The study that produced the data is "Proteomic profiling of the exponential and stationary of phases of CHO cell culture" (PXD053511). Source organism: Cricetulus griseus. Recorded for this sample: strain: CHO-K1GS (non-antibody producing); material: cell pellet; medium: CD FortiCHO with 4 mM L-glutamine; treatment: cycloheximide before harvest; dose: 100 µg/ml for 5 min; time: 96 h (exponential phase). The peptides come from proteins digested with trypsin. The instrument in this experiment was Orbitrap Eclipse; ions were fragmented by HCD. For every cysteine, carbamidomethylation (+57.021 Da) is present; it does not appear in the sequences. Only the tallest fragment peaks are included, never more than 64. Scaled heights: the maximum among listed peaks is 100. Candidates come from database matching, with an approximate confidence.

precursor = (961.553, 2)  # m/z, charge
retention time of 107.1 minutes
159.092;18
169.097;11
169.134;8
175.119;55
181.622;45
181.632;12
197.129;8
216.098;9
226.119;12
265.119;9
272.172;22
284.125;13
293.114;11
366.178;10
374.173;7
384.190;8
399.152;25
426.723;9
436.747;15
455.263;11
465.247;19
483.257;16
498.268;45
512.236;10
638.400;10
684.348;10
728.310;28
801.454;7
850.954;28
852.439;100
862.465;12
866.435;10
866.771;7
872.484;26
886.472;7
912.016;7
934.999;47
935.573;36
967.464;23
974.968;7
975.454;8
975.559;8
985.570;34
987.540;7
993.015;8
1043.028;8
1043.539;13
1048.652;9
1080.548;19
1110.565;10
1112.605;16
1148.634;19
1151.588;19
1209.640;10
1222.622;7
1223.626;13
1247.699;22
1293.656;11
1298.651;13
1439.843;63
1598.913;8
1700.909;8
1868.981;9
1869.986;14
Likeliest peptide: VPQSAPFFIPTVPGLVPR
Estimated confidence: 90%
Other candidates: none close
Mods: none | Calculated mass: 1921.0826 Da | Matched intensity: 25% | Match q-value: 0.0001
Explained peaks:
- 1439.84: y_13
- 175.12: y_1
- 935.57: y_9
- 272.17: y_2
- 465.25: b_5-H2O
- 483.26: b_5
- 455.26: a_5
- 638.40: y_6
- 1048.65: y_10
- 197.13: b_2
- 169.13: a_2
- 384.19: int. PQSA
- 912.02: y_17^2+
- 987.54: b_9